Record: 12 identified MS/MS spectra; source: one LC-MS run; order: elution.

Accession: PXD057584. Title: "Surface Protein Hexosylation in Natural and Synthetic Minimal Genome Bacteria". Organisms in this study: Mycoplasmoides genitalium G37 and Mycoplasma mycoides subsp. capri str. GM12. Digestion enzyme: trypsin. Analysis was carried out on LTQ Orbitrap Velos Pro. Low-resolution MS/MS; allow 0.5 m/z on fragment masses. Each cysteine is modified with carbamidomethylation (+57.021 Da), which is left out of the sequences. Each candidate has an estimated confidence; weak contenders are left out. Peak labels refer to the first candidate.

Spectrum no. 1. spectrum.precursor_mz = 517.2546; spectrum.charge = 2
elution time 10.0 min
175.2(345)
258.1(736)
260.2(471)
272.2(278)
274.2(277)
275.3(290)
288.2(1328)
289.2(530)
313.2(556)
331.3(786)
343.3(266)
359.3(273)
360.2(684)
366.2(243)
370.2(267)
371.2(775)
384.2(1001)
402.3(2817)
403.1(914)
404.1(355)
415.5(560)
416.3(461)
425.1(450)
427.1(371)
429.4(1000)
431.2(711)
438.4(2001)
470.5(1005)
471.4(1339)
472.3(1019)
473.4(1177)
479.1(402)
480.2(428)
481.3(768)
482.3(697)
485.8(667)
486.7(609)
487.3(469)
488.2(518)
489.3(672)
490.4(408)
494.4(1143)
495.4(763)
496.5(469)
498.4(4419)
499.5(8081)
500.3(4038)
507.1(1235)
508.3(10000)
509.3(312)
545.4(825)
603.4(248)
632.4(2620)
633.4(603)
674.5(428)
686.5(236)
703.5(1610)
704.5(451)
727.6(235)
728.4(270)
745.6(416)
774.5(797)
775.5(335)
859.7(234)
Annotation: 175.2 = y1; 360.2 = y3; 431.2 = y4; 545.4 = y5; 632.4 = y6; 703.5 = y7; 774.5 = y8; 438.4 = y9++; 260.2 = b3; 331.3 = b4; 402.3 = b5; 489.3 = b6; 603.4 = b7; 674.5 = b8; 745.6 = b9; 272.2 = y2-NH3; 429.4 = y9-H2O++; 313.2 = b4-H2O; 384.2 = b5-H2O; 471.4 = b6-H2O; 728.4 = b9-NH3; 508.3 = parent-H2O++; 403.1 = b5 isotope; 633.4 = y6 isotope; 704.5 = y7 isotope; 775.5 = y8 isotope
Match: SATAASNAANR
Certainty: 99%
Modified residues: none | Elemental formula: C39H68N16O17 | Intensity explained: 47% | Measured neutral mass: 1032.495 Da

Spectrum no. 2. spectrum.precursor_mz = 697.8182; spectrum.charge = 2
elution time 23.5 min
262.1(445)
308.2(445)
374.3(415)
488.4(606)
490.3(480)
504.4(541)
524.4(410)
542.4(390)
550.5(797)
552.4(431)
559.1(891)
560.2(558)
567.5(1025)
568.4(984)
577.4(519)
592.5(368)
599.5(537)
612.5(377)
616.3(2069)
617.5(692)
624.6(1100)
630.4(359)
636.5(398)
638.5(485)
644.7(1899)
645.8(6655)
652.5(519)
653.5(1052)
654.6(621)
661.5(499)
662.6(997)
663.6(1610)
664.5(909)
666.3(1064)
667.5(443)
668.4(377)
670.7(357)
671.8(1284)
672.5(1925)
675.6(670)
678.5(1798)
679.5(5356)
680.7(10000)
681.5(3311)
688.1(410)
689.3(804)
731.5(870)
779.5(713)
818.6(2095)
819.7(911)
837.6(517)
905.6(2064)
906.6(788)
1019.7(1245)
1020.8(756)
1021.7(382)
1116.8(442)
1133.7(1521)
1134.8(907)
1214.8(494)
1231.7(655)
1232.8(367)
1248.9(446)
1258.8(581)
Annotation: 374.3 = y3; 488.4 = y4; 616.3 = y5; 731.5 = y6; 818.6 = y7; 905.6 = y8; 1019.7 = y9; 1133.7 = y10; 567.5 = y10++; 624.6 = y11++; 262.1 = b2; 490.3 = b4; 577.4 = b5; 779.5 = b7; 1248.9 = b11; 599.5 = y5-NH3; 1116.8 = y10-NH3; 1231.7 = b11-NH3; 636.5 = a6; 689.3 = parent-H2O++; 617.5 = y5 isotope; 819.7 = y7 isotope; 906.6 = y8 isotope; 1020.8 = y9 isotope; 1134.8 = y10 isotope; 1232.8 = b11-NH3 isotope
Match: FNNNSSDQNNLK
Certainty: 99%
Modified residues: none | Elemental formula: C56H87N19O23 | Intensity explained: 31% | Measured neutral mass: 1393.622 Da

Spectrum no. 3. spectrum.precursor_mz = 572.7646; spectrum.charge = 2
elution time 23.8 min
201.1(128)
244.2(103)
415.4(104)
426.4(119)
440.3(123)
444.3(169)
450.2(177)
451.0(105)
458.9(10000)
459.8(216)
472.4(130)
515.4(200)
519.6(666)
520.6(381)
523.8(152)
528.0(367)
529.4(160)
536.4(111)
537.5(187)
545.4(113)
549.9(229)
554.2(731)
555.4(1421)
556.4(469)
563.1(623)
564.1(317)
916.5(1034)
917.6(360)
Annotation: 916.5 = y8; 458.9 = y8++; 554.2 = b5; 917.6 = y8 isotope
Match: DIPNNDEATR
Certainty: 90%
Modified residues: none | Elemental formula: C45H73N15O20 | Intensity explained: 64% | Measured neutral mass: 1143.515 Da

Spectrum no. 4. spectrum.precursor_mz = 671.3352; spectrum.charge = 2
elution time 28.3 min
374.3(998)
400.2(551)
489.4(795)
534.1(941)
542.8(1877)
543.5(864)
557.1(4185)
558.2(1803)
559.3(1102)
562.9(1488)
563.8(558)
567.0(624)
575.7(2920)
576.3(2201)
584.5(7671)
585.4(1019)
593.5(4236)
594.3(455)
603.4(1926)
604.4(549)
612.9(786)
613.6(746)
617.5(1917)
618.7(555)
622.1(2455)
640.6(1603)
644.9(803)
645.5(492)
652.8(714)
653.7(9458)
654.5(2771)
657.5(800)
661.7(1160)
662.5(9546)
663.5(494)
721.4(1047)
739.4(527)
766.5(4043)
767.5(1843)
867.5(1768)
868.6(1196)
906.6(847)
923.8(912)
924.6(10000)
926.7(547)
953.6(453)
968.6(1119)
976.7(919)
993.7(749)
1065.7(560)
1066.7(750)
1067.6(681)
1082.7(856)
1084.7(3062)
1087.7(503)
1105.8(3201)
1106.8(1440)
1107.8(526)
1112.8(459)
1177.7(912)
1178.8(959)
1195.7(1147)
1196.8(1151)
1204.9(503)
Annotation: 976.7 = y9; 1105.8 = y10; 953.6 = b9; 1066.7 = b10; 1195.7 = b11; 1087.7 = y10-H2O; 662.5 = parent-H2O++; 1106.8 = y10 isotope
Match: HVETGESVNLEK
Certainty: 95%
Modified residues: none | Elemental formula: C56H92N16O22 | Intensity explained: 16% | Measured neutral mass: 1340.656 Da

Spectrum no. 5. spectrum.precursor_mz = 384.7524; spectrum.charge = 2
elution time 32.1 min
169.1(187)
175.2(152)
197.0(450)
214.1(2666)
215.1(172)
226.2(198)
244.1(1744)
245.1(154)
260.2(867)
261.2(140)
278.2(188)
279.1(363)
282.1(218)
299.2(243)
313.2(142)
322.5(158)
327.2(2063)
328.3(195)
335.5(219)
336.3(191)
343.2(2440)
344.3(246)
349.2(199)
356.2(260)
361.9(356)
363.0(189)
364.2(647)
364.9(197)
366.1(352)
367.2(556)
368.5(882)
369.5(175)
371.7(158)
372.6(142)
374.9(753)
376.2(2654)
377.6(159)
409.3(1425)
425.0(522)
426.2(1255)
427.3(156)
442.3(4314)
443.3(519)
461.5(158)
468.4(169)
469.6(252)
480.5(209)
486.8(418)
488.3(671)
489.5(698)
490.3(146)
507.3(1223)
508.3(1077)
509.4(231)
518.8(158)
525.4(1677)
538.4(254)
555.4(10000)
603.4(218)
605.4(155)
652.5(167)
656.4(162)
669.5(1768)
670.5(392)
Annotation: 244.1 = y2; 343.2 = y3; 442.3 = y4; 555.4 = y5; 669.5 = y6; 214.1 = b2; 327.2 = b3; 426.2 = b4; 525.4 = b5; 538.4 = y5-NH3; 197.0 = b2-NH3; 409.3 = b4-NH3; 507.3 = b5-H2O; 299.2 = a3; 427.3 = b4 isotope; 443.3 = y4 isotope; 670.5 = y6 isotope
Match: VNIVVPK
Certainty: 98%
Modified residues: none | Elemental formula: C36H65N9O9 | Intensity explained: 66% | Measured neutral mass: 767.490 Da

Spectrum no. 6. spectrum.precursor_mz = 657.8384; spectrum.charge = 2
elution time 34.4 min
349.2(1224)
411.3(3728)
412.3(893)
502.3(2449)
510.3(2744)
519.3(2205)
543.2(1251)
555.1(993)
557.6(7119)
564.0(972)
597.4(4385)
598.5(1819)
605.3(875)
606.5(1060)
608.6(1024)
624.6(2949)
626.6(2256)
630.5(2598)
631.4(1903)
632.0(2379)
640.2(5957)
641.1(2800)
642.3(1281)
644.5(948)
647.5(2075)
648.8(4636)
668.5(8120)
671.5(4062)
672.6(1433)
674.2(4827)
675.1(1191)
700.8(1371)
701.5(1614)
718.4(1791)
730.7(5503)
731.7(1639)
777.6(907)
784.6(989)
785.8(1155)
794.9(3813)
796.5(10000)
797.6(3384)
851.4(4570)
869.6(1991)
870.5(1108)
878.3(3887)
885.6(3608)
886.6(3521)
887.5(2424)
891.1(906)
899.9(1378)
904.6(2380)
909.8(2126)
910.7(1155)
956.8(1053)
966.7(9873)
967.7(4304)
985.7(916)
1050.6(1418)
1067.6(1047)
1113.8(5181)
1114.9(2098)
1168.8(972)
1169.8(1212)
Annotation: 411.3 = y3; 510.3 = y4; 597.4 = y5; 668.5 = y6; 796.5 = y7; 966.7 = y9; 1113.8 = y10; 557.6 = y10++; 349.2 = b3; 519.3 = b5; 647.5 = b6; 718.4 = b7; 904.6 = b9; 1067.6 = b10; 1168.8 = b11; 502.3 = b5-NH3; 630.5 = b6-NH3; 701.5 = b7-NH3; 1050.6 = b10-NH3; 648.8 = parent-H2O++; 412.3 = y3 isotope; 598.5 = y5 isotope; 797.6 = y7 isotope; 967.7 = y9 isotope; 1114.9 = y10 isotope
Match: SNFGLQASVYTK
Certainty: 99%
Modified residues: none | Elemental formula: C59H91N15O19 | Intensity explained: 51% | Measured neutral mass: 1313.662 Da

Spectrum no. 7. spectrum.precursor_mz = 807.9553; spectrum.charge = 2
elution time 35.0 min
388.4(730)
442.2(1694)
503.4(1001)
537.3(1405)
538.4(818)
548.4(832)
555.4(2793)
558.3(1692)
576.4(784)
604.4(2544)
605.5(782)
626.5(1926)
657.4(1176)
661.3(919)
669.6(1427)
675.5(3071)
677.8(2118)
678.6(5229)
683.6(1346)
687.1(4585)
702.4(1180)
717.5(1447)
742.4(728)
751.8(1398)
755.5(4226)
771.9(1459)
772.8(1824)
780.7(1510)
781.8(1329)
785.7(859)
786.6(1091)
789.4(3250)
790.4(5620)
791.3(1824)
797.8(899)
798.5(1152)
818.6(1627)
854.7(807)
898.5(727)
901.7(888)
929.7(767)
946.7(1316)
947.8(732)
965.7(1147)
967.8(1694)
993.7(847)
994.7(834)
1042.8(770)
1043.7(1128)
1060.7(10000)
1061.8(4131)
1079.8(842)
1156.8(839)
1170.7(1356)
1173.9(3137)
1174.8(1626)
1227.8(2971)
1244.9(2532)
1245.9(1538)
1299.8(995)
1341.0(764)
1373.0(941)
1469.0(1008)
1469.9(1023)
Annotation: 388.4 = y3; 503.4 = y4; 604.4 = y5; 717.5 = y6; 818.6 = y7; 946.7 = y8; 1060.7 = y9; 1173.9 = y10; 1244.9 = y11; 1373.0 = y12; 687.1 = y12++; 751.8 = y13++; 442.2 = b4; 555.4 = b5; 669.6 = b6; 898.5 = b8; 1227.8 = b11; 1341.0 = b12; 1469.0 = b13; 929.7 = y8-NH3; 1042.8 = y9-H2O; 1043.7 = y9-NH3; 1156.8 = y10-NH3; 742.4 = y13-H2O++; 537.3 = b5-H2O; 993.7 = b9-H2O; 605.5 = y5 isotope; 947.8 = y8 isotope; 1061.8 = y9 isotope; 1174.8 = y10 isotope; 1245.9 = y11 isotope; 1469.9 = b13 isotope
Match: LEQAINQTITDLKK
Certainty: 99%
Modified residues: none | Elemental formula: C70H123N19O24 | Intensity explained: 52% | Measured neutral mass: 1613.896 Da

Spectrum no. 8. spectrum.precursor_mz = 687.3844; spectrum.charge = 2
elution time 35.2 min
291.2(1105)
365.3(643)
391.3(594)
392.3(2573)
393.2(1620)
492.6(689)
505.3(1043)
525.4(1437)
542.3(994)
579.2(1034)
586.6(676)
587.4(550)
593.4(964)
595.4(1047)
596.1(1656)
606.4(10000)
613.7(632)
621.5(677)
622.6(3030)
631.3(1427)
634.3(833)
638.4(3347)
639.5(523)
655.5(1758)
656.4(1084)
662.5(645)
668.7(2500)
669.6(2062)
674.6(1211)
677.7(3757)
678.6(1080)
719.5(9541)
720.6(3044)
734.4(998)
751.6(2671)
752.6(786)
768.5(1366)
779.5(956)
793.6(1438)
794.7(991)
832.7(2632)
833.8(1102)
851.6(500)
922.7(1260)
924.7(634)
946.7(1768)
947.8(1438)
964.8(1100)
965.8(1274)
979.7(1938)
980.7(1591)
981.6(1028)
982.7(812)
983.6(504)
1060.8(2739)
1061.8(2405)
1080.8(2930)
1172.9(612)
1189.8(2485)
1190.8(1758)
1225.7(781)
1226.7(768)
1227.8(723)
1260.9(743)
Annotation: 291.2 = y3; 392.3 = y4; 505.3 = y5; 606.4 = y6; 719.5 = y7; 832.7 = y8; 946.7 = y9; 1060.8 = y10; 1189.8 = y11; 595.4 = y11++; 1260.9 = y12; 631.3 = y12++; 542.3 = b5; 655.5 = b6; 768.5 = b7; 1227.8 = b12; 1172.9 = y11-NH3; 525.4 = b5-NH3; 638.4 = b6-NH3; 851.6 = b8-H2O; 639.5 = b6-NH3 isotope; 720.6 = y7 isotope; 833.8 = y8 isotope; 1190.8 = y11 isotope
Match: IAENNLITITGSK
Certainty: 99%
Modified residues: none | Elemental formula: C59H104N16O21 | Intensity explained: 51% | Measured neutral mass: 1372.754 Da

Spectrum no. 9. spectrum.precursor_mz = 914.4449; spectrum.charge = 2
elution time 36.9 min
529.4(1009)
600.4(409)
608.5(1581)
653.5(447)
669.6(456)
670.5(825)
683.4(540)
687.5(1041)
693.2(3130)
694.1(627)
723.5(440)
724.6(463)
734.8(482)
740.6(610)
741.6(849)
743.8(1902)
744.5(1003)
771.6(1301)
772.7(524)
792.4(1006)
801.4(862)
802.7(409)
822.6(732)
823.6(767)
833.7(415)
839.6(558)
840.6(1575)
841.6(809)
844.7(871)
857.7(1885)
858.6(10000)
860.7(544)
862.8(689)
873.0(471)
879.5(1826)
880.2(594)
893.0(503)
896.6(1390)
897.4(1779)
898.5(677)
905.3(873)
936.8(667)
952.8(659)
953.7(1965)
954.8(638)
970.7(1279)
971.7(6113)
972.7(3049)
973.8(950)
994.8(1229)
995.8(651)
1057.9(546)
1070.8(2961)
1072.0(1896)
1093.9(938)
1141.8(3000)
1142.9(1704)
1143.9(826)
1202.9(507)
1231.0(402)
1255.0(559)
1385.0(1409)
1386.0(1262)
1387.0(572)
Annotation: 608.5 = y5; 771.6 = y6; 858.6 = y7; 971.7 = y8; 1070.8 = y9; 1141.8 = y10; 1255.0 = y11; 687.5 = b6; 857.7 = b8; 970.7 = b9; 670.5 = b6-NH3; 740.6 = b7-H2O; 741.6 = b7-NH3; 839.6 = b8-H2O; 952.8 = b9-H2O; 840.6 = b8-NH3 or y7-H2O; 953.7 = b9-NH3 or y8-H2O; 772.7 = y6 isotope; 972.7 = y8 isotope; 1072.0 = y9 isotope; 1142.9 = y10 isotope
Match: TEDNNLAVISYGNVYR
Certainty: 99%
Modified residues: none | Elemental formula: C79H122N22O28 | Intensity explained: 54% | Measured neutral mass: 1826.875 Da

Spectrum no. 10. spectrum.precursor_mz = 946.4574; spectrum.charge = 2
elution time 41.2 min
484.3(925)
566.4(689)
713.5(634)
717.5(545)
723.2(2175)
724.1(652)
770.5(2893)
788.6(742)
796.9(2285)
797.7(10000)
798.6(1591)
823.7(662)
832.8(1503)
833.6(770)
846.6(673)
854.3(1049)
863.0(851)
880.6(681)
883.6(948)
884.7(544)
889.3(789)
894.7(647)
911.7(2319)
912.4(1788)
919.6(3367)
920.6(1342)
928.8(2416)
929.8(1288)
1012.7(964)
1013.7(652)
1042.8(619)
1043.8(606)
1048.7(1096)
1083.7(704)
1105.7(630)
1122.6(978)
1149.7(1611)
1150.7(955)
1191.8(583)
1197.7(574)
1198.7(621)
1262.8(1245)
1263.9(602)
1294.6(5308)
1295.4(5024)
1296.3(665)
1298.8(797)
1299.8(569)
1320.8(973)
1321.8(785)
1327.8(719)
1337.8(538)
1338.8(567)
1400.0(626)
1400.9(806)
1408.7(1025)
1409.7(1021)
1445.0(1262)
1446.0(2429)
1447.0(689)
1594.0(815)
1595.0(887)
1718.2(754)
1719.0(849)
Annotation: 713.5 = y5; 770.5 = y6; 883.6 = y7; 1012.7 = y8; 1083.7 = y9; 1197.7 = y10; 1298.8 = y11; 832.8 = y14++; 889.3 = y15++; 880.6 = b8; 1122.6 = b10; 1105.7 = b10-NH3; 884.7 = y7 isotope; 1013.7 = y8 isotope; 1299.8 = y11 isotope
Match: DITYTTNAELGFDYLR
Certainty: 90%
Modified residues: none | Elemental formula: C85H126N20O29 | Intensity explained: 16% | Measured neutral mass: 1890.900 Da

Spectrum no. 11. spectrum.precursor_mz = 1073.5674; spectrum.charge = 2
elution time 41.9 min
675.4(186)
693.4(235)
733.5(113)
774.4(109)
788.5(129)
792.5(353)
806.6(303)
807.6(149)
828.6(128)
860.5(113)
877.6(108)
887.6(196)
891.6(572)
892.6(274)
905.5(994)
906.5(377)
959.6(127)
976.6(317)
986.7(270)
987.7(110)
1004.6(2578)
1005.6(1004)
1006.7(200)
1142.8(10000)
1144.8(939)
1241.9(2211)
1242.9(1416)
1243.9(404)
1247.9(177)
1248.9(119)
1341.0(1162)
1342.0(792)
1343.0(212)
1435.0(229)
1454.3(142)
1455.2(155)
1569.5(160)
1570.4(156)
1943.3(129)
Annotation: 1142.8 = y11; 1241.9 = y12; 1341.0 = y13; 693.4 = b6; 806.6 = b7; 905.5 = b8; 1004.6 = b9; 675.4 = b6-H2O; 788.5 = b7-H2O; 986.7 = b9-H2O; 976.6 = a9; 807.6 = b7 isotope; 906.5 = b8 isotope; 987.7 = b9-H2O isotope; 1005.6 = b9 isotope; 1242.9 = y12 isotope; 1342.0 = y13 isotope
Match: IGDEYDIVVPDTQLSLAIGK
Certainty: 90%
Modified residues: none | Elemental formula: C96H156N22O33 | Intensity explained: 81% | Measured neutral mass: 2145.120 Da

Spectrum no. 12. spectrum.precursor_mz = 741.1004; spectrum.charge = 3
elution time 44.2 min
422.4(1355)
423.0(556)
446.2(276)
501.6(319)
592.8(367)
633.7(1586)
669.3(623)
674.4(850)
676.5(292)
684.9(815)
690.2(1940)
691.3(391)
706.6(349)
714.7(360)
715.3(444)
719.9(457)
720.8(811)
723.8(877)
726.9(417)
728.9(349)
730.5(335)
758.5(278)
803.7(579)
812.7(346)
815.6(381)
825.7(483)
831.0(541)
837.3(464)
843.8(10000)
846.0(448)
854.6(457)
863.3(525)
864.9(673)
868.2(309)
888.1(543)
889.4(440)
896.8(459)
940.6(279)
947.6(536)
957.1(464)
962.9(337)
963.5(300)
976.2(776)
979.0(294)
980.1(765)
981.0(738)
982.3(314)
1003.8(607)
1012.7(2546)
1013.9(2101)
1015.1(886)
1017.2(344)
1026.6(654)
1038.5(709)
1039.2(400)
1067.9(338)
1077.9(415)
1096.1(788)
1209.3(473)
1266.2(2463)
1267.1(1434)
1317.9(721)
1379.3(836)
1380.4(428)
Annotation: 843.8 = y8; 957.1 = y9; 592.8 = y12++; 962.9 = y18++; 1096.1 = b10; 1266.2 = b12; 633.7 = b12++; 1379.3 = b13; 690.2 = b13++; 1038.5 = b20++; 1267.1 = b12 isotope; 1380.4 = b13 isotope
Match: VVVSLTYIYGIGLPTAQSVLK
Certainty: 90%
Modified residues: none | Elemental formula: C105H173N23O29 | Intensity explained: 41% | Measured neutral mass: 2220.279 Da